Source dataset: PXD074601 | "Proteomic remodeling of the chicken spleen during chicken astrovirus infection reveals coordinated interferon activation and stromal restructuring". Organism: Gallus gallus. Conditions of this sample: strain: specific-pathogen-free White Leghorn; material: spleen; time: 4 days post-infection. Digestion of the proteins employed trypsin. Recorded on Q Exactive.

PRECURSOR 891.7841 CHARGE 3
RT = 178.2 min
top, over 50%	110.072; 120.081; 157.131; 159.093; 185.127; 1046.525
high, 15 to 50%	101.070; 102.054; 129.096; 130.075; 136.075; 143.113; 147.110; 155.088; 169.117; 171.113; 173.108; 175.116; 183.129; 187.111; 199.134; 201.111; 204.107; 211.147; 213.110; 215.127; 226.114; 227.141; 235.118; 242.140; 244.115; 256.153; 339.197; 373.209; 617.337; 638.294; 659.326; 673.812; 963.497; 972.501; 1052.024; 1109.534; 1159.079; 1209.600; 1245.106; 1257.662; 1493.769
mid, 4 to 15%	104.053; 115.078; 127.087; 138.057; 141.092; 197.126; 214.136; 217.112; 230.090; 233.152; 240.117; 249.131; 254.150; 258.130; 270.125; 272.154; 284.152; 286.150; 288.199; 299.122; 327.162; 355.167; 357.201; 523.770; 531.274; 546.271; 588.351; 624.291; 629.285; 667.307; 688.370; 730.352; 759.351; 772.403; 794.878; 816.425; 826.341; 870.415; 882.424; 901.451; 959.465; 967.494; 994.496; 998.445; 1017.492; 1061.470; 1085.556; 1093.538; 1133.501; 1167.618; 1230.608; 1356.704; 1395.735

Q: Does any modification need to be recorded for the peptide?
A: No modification to report.

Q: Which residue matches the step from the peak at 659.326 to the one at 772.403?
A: The gap equals 113.077 and corresponds to leucine or isoleucine (L/I), which has a residue mass of 113.084.

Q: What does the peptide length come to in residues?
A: 25 residues long.

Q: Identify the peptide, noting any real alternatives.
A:
1. ALATVDDEEHVHVTAIAEIQGTPEK: confident

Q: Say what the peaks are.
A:
- imm(Q), 101.070
- imm(E), 102.054
- imm(H), 110.072
- y1+, 147.110
- a2+, 157.131
- b2+, 185.127
- y3++, 187.111
- b4-H2O+, 339.197
- y3+, 373.209
- y5+, 531.274
- y6+, 659.326
- b14++, 759.351
- y7+, 772.403
- b15++, 794.878
- y8+, 901.451
- y9+, 972.501
- y18++, 994.496
- y19++, 1052.024
- y10+, 1085.556
- y20++, 1109.534
- y21++, 1159.079
- y22++, 1209.600
- y23++, 1245.106
- y12+, 1257.662
- y13+, 1356.704
- y14+, 1493.769

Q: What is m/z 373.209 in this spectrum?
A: The ion y3+ gives the peak at m/z 373.209; it corresponds to the last 3 residues (PEK), charge 1+.

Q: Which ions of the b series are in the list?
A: b2, b14 and b15.